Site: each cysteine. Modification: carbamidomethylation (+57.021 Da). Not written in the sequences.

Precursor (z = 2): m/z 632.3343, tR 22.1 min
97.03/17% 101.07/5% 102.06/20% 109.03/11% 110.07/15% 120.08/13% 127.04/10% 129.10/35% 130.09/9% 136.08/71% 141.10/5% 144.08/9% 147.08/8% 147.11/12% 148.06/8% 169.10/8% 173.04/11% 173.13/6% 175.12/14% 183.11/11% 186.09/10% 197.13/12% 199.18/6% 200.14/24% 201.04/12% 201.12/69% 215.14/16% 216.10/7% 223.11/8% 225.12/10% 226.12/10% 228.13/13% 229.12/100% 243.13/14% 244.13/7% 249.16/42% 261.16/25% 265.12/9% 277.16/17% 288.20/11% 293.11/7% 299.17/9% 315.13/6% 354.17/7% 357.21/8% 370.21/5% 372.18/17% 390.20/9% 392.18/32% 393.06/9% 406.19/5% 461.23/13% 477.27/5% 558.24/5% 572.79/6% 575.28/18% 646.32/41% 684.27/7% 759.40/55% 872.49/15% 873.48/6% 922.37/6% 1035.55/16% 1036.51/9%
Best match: VEYIIANAENK, probability 0.99
Modified residues: none
Calculated monoisotopic mass: 1262.6507 Da
Precursor mass error: +2.7 ppm
Share of listed intensity explained: 63%
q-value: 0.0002
Protein's organism: Plasmodium falciparum
Order not shown by the fragments: V1-E2
Labelled peaks: 229.12 -> b2, 136.08 -> imm(Y), 201.12 -> a2, 759.40 -> y7, 249.16 -> int. YI-CO, 646.32 -> y6, 129.10 -> y1-H2O, 392.18 -> b3, 261.16 -> y2, 102.06 -> imm(E), 575.28 -> y5, 277.16 -> int. YI, 1035.55 -> y9, 872.49 -> y8, 461.23 -> y4, 147.11 -> y1, 186.09 -> int. AN, 130.09 -> y1-NH3, 265.12 -> int. EY-CO, 390.20 -> y3, 299.17 -> int. IAN, 244.13 -> y2-NH3, 293.11 -> int. EY, 315.13 -> int. NAE, 370.21 -> int. IANA, 406.19 -> int. EYI

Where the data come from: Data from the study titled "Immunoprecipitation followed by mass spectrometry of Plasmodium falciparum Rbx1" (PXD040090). The sample was prepared from Plasmodium falciparum 3D7. The protein sample was treated with trypsin for digestion. The instrument was Q Exactive HF, and the fragmentation method was HCD.